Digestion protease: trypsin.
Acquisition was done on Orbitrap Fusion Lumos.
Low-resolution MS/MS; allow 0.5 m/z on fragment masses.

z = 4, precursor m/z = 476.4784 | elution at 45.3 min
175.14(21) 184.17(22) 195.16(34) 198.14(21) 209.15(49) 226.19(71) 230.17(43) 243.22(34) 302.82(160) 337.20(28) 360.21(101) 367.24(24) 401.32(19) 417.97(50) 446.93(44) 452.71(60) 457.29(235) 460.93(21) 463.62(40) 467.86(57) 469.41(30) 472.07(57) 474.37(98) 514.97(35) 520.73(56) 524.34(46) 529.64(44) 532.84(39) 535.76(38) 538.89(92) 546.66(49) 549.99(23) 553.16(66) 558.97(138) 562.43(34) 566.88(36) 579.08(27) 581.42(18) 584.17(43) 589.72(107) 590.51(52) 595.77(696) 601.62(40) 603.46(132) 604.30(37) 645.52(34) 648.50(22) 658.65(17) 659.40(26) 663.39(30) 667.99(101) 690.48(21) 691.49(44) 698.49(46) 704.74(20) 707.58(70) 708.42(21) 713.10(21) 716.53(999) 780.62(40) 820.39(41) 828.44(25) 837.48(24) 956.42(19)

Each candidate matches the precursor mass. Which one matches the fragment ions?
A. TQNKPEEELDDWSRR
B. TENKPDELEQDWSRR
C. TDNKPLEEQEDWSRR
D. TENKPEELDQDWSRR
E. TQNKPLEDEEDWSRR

Option A, TQNKPEEELDDWSRR.

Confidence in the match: very strong, 99%
What each peak is: 716.53 -> y11 2+; 302.82 -> y4 2+; 603.46 -> y9 2+; 667.99 -> y10 2+; 360.21 -> y5 2+; 474.37 -> y7 2+; 538.89 -> y8 2+; 837.48 -> y13 2+; 956.42 -> b8